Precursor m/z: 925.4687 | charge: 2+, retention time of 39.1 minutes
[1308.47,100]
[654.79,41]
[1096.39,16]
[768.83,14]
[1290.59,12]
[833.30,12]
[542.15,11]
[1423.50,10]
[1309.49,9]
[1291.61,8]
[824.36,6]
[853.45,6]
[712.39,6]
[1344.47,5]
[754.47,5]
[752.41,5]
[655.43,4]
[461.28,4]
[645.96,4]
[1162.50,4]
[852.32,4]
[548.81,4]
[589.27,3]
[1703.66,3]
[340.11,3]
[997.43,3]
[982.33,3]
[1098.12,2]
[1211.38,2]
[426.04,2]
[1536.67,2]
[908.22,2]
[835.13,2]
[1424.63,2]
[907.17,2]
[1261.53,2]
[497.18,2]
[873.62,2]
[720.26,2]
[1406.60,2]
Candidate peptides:
* ALELDPDNETYKSNLK: 99%
Modifications: none; Molecular formula: C80H128N20O30; Mass error: +6.7 ppm; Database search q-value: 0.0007; Measured neutral mass: 1848.923 Da
Peak assignments:
y4: 461.28
b5: 542.15
y9 2+: 548.81
y5: 589.27
y11 2+: 654.79
y12 2+: 712.39
y6: 752.41
b7: 754.47
y13 2+: 768.83
y14-H2O 2+: 824.36
y14 2+: 833.30
b15 2+: 852.32
y7: 853.45
y8: 982.33
b9: 997.43
y9: 1096.39
y10: 1211.38
b11: 1261.53
y11-H2O: 1290.59
y11: 1308.47
y11 isotope: 1309.49
y12-NH3: 1406.60
y12: 1423.50
y12 isotope: 1424.63
y13: 1536.67
b15: 1703.66

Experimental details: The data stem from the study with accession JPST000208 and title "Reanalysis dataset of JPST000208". The biological material was derived from Homo sapiens. Sample details: material: cultured cells; health: colorectal cancer; mixed cell lines: SW480 (non-metastatic) and SW620 (metastatic). Protease for the digest: trypsin. The spectra were recorded on LTQ Orbitrap Velos. MS2 resolution: low (0.5 m/z tolerance).